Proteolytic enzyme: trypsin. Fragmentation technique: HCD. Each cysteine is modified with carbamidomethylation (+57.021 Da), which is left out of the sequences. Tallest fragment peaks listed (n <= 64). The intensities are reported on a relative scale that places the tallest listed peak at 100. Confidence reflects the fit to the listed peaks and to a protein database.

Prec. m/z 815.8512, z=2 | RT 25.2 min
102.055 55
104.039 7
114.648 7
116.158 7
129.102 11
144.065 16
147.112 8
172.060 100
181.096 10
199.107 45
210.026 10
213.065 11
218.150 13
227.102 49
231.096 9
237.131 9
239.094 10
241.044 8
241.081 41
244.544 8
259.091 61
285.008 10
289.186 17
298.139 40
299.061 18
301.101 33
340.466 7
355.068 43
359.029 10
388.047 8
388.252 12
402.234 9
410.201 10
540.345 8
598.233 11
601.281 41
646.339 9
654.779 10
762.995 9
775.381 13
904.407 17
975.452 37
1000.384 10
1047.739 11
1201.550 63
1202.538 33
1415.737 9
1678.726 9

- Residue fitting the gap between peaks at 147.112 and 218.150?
  Difference 71.038, in line with alanine (A) (residue mass 71.037).

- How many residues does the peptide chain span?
  The peptide has 14 residues.

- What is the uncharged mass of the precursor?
  The value is 1629.688 Da, the product of (m/z − 1.00728) and 2.

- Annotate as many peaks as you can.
  147.112 → y_1+ +K
218.150 → y_2+ +A
289.186 → y_3+ +A
388.252 → y_4+ +V
646.339 → y_6+ +EE
775.381 → y_7+ +E
975.452 → y_9+ +AE
1201.550 → y_11+ +PE
601.281 → y_11++
172.060 → b_1+ +[+42.0106]-E
301.101 → b_2+ +E
129.102 → y_1-H2O+
144.065 → a_1+
298.139 → internal-PEA
102.055 → imm. E

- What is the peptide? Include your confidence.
  [+42.0106]-EEEPEAEEEEVAAK (confident, 99%)

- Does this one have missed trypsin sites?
  Zero missed sites.

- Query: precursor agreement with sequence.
  The computed m/z is 815.8520; the error is therefore -0.9 ppm.

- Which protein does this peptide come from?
  Neurofilament medium polypeptide (NEFM, P07197), residues 496 to 509.